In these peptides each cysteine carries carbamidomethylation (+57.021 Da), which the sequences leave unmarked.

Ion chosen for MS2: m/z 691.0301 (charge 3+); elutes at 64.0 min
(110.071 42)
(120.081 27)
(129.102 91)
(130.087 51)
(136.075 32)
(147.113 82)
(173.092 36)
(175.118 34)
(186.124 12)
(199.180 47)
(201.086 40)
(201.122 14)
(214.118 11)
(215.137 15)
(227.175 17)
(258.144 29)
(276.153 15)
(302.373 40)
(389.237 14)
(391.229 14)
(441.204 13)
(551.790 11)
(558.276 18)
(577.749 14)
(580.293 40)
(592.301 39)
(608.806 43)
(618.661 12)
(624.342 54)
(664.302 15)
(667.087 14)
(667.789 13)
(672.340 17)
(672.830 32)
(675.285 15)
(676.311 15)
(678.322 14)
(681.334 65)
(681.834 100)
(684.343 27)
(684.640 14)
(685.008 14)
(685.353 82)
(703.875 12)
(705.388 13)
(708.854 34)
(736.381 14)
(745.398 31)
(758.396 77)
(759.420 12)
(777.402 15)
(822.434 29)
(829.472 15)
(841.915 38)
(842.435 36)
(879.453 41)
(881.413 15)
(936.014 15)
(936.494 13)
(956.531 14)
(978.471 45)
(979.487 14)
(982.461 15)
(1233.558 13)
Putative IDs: {"AELNKVTSLHNQAFEIEK": "secure, 99%"}
PTMs: none
Error: -2.9 ppm
Bonds covered: 13 of 17
Protein: RB1-inducible coiled-coil protein 1 (RB1CC1, Q8TDY2)
Residues: 1153-1170
Precursor neutral mass: 2070.068 Da
Residues the ladder does not order: A1-E2, T7-L9, N11-Q12
Assigned peaks:
imm(H)	110.07
imm(F)	120.08
y1-H2O	129.10
y1-NH3	130.09
y1	147.11
a2	173.09
b2	201.09
int(VT)	201.12
y2-H2O	258.14
y2	276.15
y3	389.24
y9++	558.28
p-NH3+++	685.35
b13++	703.88
y12++	708.85
y6	736.38
y13++	758.40
b14++	777.40
y14++	822.43
b15++	841.92
y15++	879.45
y16++	936.01
b9	956.53
y8	978.47

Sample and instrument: The sample under study is from Homo sapiens. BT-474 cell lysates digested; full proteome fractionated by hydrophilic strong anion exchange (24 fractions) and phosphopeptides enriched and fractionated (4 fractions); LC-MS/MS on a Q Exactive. Conditions of this sample: material: cultured breast cancer cells. The digest was prepared with trypsin. For these spectra the fragmentation method was HCD.